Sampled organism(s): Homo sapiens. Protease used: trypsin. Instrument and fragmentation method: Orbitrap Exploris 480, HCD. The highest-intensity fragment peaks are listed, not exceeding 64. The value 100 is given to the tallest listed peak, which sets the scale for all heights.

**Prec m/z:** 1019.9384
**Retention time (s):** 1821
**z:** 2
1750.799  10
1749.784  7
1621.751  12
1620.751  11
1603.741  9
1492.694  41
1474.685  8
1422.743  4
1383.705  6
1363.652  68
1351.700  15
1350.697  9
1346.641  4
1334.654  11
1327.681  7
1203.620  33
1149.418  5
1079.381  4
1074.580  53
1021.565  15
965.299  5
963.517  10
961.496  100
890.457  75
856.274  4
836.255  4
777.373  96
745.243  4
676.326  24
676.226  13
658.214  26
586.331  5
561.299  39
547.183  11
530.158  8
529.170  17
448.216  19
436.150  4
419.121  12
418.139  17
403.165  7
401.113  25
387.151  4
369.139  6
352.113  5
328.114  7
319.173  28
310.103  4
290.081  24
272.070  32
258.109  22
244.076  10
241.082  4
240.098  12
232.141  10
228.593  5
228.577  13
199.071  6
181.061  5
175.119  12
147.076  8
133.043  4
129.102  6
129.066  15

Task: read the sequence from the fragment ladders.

From precursor m/z 1019.9384 and charge 2+, the neutral mass comes to 2037.862 Da.

y-ion series, C-terminus onward, starting at 19.018 (water plus a proton):
y1 175.119: +156.101 = R
y2 232.141: +57.022 = G
y3 319.173: +87.032 = S
y4 448.216: +129.043 = E
y5 561.299: +113.083 = L/I
y6 676.326: +115.027 = D
y7 777.373: +101.047 = T
y8 890.457: +113.084 = L/I
y9 961.496: +71.039 = A
y10 1074.580: +113.084 = L/I
y11 1203.620: +129.040 = E
y12 1363.652: +160.032 = C(+57.02)
y13 1492.694: +129.042 = E
y14 1620.751: +128.057 = Q
y15 1749.784: +129.033 = E
Delta (MH+ - last y): 289.09 = a gap, perhaps C(+57.02) + E

b series, N-terminal end first, starting from the mass of a proton (1.007):
b2 290.081: +289.074 = a gap, perhaps C(+57.02) + E
b3 419.121: +129.040 = E
b4 547.183: +128.062 = Q
b5 676.226: +129.043 = E
b6 836.255: +160.029 = C(+57.02)
b7 965.299: +129.044 = E
b9 1149.418: +184.119 = a gap, perhaps A + L/I

Sequence with mass gaps: (289.074 Da)EQEC[Carbamidomethyl]ELALTDLESGR. L is written for L/I.

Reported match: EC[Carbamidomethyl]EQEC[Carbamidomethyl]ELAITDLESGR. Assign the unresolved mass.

289.074 Da is EC[Carbamidomethyl], whose residues add up to 289.073.
The peptide's calculated mass is 2037.862 Da.

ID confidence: 99%
Annotation:
imm C(cam) 133.043
y1 175.119
y2 232.141
EQ-18 internal 240.098
EQ internal 258.109
b2-18 272.070
b2 290.081
y3 319.173
EQE-18 internal 369.139
EQE internal 387.151
b3-18 401.113
C[Carbamidomethyl]EL internal 403.165
C[Carbamidomethyl]EQ internal 418.139
b3 419.121
y4 448.216
b4-18 529.170
b4-17 530.158
b4 547.183
y5 561.299
b5-18 658.214
b5 676.226
y6 676.326
y7 777.373
b6 836.255
y8 890.457
y9 961.496
b7 965.299
y10 1074.580
b9 1149.418
y11 1203.620
y12 1363.652
y13-18 1474.685
y13 1492.694
y14-17 1603.741
y14 1620.751
y14 M+1 1621.751
y15 1749.784
y15 M+1 1750.799